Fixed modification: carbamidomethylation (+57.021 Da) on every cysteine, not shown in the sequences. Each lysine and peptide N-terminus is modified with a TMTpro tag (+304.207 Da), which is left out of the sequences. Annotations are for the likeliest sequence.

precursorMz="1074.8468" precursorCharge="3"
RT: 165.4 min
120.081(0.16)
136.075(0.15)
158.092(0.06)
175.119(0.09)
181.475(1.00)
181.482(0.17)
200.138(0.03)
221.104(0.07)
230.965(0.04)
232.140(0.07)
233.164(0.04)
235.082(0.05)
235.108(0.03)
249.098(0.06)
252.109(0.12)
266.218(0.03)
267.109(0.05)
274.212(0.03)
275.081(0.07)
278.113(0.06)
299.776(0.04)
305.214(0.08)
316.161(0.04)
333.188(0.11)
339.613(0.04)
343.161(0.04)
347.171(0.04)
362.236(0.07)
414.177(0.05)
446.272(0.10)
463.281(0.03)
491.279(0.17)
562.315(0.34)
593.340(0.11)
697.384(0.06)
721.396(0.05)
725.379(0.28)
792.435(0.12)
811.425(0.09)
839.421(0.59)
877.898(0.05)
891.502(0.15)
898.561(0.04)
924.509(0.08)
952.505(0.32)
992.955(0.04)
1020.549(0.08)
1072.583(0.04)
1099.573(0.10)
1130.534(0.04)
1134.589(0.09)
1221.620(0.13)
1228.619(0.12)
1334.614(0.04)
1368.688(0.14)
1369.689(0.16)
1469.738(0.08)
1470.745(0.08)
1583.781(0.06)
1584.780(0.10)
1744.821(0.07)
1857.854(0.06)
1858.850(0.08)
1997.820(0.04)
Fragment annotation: 839.421 [b5] | 562.315 [b3] | 952.505 [b6] | 725.379 [b4] | 491.279 [b2] | 120.081 [imm. F] | 1369.689 [y12 isotope] | 136.075 [imm. Y] | 891.502 [y8] | 1368.688 [y12] | 1221.620 [y11] | 252.109 [HN internal] | 792.435 [y7] | 1228.619 [b8] | 333.188 [y3] | 593.340 [y5] | 1099.573 [b7] | 446.272 [y4] | 1584.780 [y14 isotope] | 175.119 [y1] | 811.425 [a5] | 1134.589 [y10] | 1858.850 [y16 isotope] | 1470.745 [y13 isotope] | 1020.549 [y9] | 924.509 [a6] | 305.214 [whole tag] | 1469.738 [y13] | 275.081 [NC internal] | 362.236 [b1] | 232.140 [y2] | 697.384 [a4] | 158.092 [y1-NH3] | 278.113 [YN internal] | 1583.781 [y14] | 249.098 [EH-H2O internal] | 1857.854 [y16] | 721.396 [y6] | 267.109 [EH internal] | 414.177 [FEH internal] | 347.171 [AQF internal] | 316.161 [y3-NH3] | 343.161 [NEV internal] | 463.281 [a2] | 235.108 [AY internal]
ID: GEAYNLFEHNCNTFSNEVAQFLTGR
Confidence in the match: secure, 99%
Modified residues: only the fixed ones
Monoisotopic mass: 3221.5161 Da
Precursor mass error: +0.8 ppm
Explained intensity: 73%
Backbone bonds with an ion: 23 of 24
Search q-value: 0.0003
Neutral mass: 3221.519 Da
Stretches of unproven order: N10-C11

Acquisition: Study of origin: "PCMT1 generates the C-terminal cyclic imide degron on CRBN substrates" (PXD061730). Organisms in this study: Homo sapiens and Mus musculus. Sample details: run type: fraction series; material: hippocampus; tmt channels: wild type and Crbn knockout mice (4 each); fraction: 7. The digestion used trypsin. Measured on Orbitrap Eclipse (HCD).